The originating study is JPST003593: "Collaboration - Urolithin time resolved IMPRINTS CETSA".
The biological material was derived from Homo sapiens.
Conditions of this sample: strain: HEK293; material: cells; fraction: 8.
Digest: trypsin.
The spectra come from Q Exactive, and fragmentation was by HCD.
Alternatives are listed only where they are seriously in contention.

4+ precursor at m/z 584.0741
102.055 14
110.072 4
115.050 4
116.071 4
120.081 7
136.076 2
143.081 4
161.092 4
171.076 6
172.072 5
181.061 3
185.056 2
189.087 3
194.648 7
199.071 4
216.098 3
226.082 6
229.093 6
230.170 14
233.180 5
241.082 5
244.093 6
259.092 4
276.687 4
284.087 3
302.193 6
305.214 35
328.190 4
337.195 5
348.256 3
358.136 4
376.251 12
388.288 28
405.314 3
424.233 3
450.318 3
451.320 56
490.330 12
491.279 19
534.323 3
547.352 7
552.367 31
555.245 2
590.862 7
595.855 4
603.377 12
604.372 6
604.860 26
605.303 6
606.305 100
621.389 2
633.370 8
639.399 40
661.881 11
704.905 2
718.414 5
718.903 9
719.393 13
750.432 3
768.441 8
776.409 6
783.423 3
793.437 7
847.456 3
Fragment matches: imm E at 102.055; int(GG) at 115.050; int(ST-CO) at 161.092; int(ST-H2O) at 171.076; int(GN) at 172.072; int(ST) at 189.087; int(NE-CO) at 216.098; int(NE-H2O) at 226.082; int(GGN) at 229.093; int(EE-H2O) at 241.082; int(NE) at 244.093; int(EE) at 259.092; y2^2+ at 276.687; intact tag at 305.214; a1 at 348.256; int(GGNE) at 358.136; b1 at 376.251; y1 at 451.320; int(GK(tmtpro)) at 490.330; b2 at 491.279; int(GK(tmtpro)G) at 547.352; y2 at 552.367; b6-H2O^2+ at 595.855; int(GK(tmtpro)GG) at 604.372; b6^2+ at 604.860; b3 at 606.305; y3-H2O at 621.389; b7^2+ at 633.370; y3 at 639.399; b8^2+ at 661.881; b9^2+ at 718.903; b4 at 719.393; y4-H2O at 750.432; y4 at 768.441; b5 at 776.409; b10^2+ at 783.423
Candidates, best first:
* (tmtpro)-ADDLGK(tmtpro)GGNEESTK(tmtpro) (99%)
Mods: a TMTpro tag on the N-terminus, a TMTpro tag on K6 and a TMTpro tag on K14
Mass error: -0.8 ppm
Cleavages seen: 13 of 13
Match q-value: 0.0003
Protein: Superoxide dismutase [Cu-Zn] (SOD1, P00441)
Protein positions: 124-137
Protein's organism: Homo sapiens
Stretches of unproven order: none